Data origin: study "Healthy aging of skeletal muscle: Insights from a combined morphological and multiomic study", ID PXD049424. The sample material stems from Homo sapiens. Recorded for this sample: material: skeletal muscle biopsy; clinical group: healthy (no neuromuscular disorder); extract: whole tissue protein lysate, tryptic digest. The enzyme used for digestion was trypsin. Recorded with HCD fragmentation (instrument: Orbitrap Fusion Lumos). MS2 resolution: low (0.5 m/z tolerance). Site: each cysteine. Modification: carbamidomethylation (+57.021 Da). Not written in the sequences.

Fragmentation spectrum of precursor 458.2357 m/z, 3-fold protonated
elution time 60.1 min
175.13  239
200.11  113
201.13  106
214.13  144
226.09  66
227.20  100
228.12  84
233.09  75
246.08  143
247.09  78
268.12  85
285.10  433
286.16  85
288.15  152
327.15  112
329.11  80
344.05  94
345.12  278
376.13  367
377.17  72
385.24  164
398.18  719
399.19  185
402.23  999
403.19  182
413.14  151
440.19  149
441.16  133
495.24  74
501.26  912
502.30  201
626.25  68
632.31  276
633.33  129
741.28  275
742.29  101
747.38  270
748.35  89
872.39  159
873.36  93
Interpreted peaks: y1 = 175.13 | b3 2+ = 200.11 | b2 = 285.10 | y2 = 288.15 | b3 = 398.18 | b3 isotope = 399.19 | y3 = 402.23 | y3 isotope = 403.19 | y7 2+ = 440.19 | b4 = 495.24 | y4 = 501.26 | y4 isotope = 502.30 | b5 = 626.25 | y5 = 632.31 | y5 isotope = 633.33 | b6 = 741.28 | b6 isotope = 742.29 | y6 = 747.38 | y6 isotope = 748.35 | b7 = 872.39 | b7 isotope = 873.36
Sequences that fit:
1) FHLPMDMVNIR 99%
Formula: C61H97N17O15S2; Matched intensity: 71%; Source protein: Nebulin-related-anchoring protein (NRAP, Q86VF7); Protein positions: 628-638; Protein's organism: Homo sapiens; Precursor neutral mass: 1371.685 Da; Order not shown by the fragments: F1-H2